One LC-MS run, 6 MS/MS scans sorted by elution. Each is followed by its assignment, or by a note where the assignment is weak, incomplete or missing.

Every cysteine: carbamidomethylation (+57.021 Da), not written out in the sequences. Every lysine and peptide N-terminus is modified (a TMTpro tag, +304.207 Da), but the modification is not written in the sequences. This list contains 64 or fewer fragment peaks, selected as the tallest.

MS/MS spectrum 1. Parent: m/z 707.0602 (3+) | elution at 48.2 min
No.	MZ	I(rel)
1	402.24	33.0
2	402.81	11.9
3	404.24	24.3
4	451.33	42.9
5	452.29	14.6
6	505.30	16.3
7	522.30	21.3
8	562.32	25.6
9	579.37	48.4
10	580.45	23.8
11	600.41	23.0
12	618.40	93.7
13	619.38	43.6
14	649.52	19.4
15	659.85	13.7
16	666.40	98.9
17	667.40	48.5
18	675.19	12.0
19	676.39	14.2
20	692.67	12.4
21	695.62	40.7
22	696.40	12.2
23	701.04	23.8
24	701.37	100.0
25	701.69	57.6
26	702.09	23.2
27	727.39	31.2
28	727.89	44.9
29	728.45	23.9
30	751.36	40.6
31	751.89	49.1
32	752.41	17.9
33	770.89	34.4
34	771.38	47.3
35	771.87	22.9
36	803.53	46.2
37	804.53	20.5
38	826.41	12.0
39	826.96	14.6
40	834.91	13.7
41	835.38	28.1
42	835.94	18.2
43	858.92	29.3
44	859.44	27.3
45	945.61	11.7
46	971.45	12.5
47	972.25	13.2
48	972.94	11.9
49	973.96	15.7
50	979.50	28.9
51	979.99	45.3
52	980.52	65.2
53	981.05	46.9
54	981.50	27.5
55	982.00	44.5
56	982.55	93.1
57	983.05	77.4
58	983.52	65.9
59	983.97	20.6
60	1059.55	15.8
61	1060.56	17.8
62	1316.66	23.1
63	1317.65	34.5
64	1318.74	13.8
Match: VTIPSQEQEHSQK (0.99)
Observed mass: 2118.159 Da | Residues the ladder does not order: P4-S5, Q6-E7, Q8-E9
Annotated peaks:
451.33,y1
579.37,y2
666.40,y3
803.53,y4
1060.56,y6
1317.65,y8
751.36,y10(2+)
858.92,y12(2+)
404.24,b1
505.30,b2
618.40,b3
1059.55,b7
1316.66,b9
727.39,b10(2+)
771.38,b11(2+)
835.38,b12(2+)
562.32,y2-NH3
600.41,b3-H2O
826.41,b12-NH3(2+) or b12-H2O(2+)
701.37,prec-H2O(3+)
452.29,y1 M+1
580.45,y2 M+1
619.38,b3 M+1
667.40,y3 M+1
804.53,y4 M+1
1318.74,y8 M+1

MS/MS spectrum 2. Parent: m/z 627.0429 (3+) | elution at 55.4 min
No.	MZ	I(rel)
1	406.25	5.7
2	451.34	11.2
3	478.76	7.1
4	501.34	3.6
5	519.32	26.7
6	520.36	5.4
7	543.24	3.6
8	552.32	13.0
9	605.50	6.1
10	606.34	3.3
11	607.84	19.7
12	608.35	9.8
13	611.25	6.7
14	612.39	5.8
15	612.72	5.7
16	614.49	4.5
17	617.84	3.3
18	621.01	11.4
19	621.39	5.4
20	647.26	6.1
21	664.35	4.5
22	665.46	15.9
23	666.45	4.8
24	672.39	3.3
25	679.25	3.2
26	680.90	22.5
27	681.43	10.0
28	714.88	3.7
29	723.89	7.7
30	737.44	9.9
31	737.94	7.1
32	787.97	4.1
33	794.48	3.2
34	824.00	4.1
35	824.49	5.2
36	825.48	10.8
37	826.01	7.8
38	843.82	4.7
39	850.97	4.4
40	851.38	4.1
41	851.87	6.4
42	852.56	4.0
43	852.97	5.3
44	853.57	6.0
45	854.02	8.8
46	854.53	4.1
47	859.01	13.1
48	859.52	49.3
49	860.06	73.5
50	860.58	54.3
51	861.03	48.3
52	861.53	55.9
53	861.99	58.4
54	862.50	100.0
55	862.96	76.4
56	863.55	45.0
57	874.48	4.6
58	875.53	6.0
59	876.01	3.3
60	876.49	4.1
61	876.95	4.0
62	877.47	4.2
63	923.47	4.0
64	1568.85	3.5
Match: TLPPSREELTK (0.90)
Observed mass: 1878.107 Da | Residues the ladder does not order: P3-R6
Annotated peaks:
451.34,y1
552.32,y2
665.46,y3
794.48,y4
923.47,y5
680.90,y9(2+)
737.44,y10(2+)
406.25,b1
519.32,b2
478.76,b6(2+)
543.24,b7(2+)
607.84,b8(2+)
664.35,b9(2+)
714.88,b10(2+)
501.34,b2-H2O
621.01,prec-H2O(3+)
520.36,b2 M+1
666.45,y3 M+1

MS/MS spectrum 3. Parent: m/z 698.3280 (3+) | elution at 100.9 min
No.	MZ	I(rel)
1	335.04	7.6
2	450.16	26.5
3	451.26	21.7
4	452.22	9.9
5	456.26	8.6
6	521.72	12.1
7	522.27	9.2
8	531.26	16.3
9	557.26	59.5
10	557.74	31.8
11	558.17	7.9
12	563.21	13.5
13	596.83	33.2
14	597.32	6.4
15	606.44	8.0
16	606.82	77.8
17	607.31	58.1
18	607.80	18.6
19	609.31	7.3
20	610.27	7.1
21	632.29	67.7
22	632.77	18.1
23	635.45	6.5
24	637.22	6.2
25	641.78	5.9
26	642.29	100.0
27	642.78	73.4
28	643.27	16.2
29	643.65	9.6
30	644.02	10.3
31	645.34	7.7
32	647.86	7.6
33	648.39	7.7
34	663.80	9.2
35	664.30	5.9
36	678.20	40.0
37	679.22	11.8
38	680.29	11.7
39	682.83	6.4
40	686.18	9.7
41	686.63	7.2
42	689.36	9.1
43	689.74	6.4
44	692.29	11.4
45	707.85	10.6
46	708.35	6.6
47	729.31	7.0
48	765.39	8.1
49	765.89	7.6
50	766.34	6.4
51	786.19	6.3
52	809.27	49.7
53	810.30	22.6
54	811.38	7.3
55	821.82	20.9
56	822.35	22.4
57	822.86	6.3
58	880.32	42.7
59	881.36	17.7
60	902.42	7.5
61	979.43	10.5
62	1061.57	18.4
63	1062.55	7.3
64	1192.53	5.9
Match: M(ox)PNTFMAVAMDLCDR at M+1 (0.90) or MPNTFM(ox)AVAMDLCDR at M+1 (0.05)
The site of the modification is ambiguous.
Observed mass: 2091.962 Da (M+1 peak) | Residues the ladder does not order: M1-F5, C13-R15
Annotated peaks (best match):
450.16,y3
563.21,y4
678.20,y5
809.27,y6
880.32,y7
979.43,y8
456.26,b5(2+)
521.72,b6(2+)
557.26,b7(2+)
606.82,b8(2+)
642.29,b9(2+)
707.85,b10(2+)
765.39,b11(2+)
822.35,b12(2+)
531.26,b2-H2O
645.34,b3-H2O
692.29,prec-H2O(3+)
679.22,y5 M+1
810.30,y6 M+1
881.36,y7 M+1

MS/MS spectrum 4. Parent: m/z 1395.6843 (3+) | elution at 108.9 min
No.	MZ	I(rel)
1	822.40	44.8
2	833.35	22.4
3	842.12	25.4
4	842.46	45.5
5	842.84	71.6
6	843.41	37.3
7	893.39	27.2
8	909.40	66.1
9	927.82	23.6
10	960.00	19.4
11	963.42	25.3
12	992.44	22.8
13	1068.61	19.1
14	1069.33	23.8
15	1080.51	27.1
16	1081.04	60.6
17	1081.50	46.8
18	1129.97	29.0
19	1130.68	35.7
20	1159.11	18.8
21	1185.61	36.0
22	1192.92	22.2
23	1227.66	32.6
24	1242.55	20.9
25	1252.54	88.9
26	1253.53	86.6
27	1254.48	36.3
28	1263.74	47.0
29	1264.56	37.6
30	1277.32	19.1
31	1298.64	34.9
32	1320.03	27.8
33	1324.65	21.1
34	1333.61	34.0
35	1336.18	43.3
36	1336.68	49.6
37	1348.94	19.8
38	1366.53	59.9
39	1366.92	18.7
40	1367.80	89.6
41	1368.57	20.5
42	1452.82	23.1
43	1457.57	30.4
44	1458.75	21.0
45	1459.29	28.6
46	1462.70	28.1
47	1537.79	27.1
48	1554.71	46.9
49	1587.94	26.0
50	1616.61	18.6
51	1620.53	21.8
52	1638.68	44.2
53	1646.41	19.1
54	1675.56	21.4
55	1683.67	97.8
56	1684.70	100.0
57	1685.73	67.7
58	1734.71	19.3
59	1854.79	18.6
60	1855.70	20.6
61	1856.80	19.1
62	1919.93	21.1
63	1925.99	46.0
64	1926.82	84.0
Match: IADAFSPASVDNQLNAQLVAGNPGYNPYVECQDSVR at M+1 (0.75)
Observed mass: 4184.031 Da (M+1 peak)
Annotated peaks:
893.39,y7
992.44,y8
1252.54,y10
1366.53,y11
1683.67,y14
842.46,y14(2+)
1854.79,y16
927.82,y16(2+)
963.42,y17(2+)
1069.33,y19(2+)
1554.71,y28(2+)
1638.68,y30(2+)
822.40,b5
909.40,b6
1263.74,b10
960.00,b16(2+)
1081.04,b18(2+)
1129.97,b19(2+)
1646.41,b29(2+)
1587.94,b28-H2O(2+)
1253.53,y10 M+1
1264.56,b10 M+1
1684.70,y14 M+1
1855.70,y16 M+1

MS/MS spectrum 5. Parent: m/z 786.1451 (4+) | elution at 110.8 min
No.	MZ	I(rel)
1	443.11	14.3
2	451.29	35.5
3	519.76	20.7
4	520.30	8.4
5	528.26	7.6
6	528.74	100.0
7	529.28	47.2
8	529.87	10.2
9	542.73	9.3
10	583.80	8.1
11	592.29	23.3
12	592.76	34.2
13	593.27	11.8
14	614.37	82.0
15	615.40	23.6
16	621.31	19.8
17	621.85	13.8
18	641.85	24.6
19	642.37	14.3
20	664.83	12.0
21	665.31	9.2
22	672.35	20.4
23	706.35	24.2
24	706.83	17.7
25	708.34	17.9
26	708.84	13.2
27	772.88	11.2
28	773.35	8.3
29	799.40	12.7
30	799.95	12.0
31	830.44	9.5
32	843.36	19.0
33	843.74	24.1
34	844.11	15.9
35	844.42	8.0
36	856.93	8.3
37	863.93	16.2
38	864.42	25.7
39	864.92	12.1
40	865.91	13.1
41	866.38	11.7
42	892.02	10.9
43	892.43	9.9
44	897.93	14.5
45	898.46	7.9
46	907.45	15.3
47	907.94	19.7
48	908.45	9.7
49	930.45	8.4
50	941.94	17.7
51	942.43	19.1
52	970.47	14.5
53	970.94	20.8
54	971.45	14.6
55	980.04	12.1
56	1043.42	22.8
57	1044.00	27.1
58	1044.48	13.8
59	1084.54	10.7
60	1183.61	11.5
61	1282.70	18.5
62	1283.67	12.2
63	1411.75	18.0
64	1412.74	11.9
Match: GFYPSDIVVEWESSGQPEN(deam)TYK (0.90)
Observed mass: 3140.551 Da | Residues the ladder does not order: G1-Y3, P4-D6, P17-E18, N19-T20
Annotated peaks:
451.29,y1
614.37,y2
830.44,y4
528.74,y6(2+)
592.76,y7(2+)
621.31,y8(2+)
664.83,y9(2+)
708.34,y10(2+)
772.88,y11(2+)
865.91,y12(2+)
930.45,y13(2+)
672.35,b3
971.45,b6
1084.54,b7
1183.61,b8
1282.70,b9
1411.75,b10
799.40,b11(2+)
864.42,b12(2+)
907.94,b13(2+)
1044.00,b16(2+)
898.46,b13-H2O(2+)
941.94,b14-H2O(2+)
970.47,b15-H2O(2+)
615.40,y2 M+1
1283.67,b9 M+1
1412.74,b10 M+1

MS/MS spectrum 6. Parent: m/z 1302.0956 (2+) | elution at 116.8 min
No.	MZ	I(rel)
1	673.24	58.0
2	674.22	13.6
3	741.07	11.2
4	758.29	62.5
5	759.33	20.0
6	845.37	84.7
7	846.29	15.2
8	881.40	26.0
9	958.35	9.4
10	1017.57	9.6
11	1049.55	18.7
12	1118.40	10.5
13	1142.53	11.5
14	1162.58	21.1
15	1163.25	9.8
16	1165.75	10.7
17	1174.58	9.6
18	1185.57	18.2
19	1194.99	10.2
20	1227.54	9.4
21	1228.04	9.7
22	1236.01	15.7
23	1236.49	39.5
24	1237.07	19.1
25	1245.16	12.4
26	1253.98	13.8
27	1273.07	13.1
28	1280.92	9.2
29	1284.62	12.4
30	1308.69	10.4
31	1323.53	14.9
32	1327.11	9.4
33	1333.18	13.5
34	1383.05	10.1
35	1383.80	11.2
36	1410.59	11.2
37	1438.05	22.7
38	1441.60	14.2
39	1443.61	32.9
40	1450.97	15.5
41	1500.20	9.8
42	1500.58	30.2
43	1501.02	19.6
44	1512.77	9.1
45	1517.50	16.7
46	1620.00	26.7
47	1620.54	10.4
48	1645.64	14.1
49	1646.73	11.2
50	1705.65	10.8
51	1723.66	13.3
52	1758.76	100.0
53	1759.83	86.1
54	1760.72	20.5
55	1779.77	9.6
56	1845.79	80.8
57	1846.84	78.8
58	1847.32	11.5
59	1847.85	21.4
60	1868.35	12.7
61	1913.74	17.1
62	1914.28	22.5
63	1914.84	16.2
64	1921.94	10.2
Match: FWQDPALCCYLSPGDEQVN (0.90)
Protein: Extracellular matrix protein 1 (ECM1, A0A5K1UPK1) | Observed mass: 2602.177 Da | Residues the ladder does not order: F1-D4, P5-A6, C8-Y10, P13-N19
Annotated peaks:
758.29,y7
845.37,y8
958.35,y9
1441.60,y12
881.40,b4
1049.55,b6
1162.58,b7
1645.64,b10
1758.76,b11
1845.79,b12
1705.65,y15-NH3
759.33,y7 M+1
846.29,y8 M+1
1646.73,b10 M+1
1759.83,b11 M+1
1846.84,b12 M+1

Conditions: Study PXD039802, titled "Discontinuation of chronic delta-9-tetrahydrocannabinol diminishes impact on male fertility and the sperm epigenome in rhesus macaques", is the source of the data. Sample source (organism): Macaca mulatta. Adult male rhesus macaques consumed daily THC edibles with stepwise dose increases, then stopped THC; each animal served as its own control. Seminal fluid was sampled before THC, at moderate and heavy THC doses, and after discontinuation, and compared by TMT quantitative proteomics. The sample: run type: fraction series; material: seminal fluid; mixed conditions: pre-THC, moderate THC, heavy THC and post-discontinuation samples plus pooled reference. Enzyme: trypsin. The instrument in this experiment was Orbitrap Fusion. Fragments were measured at unit resolution, so match them within 0.5 m/z.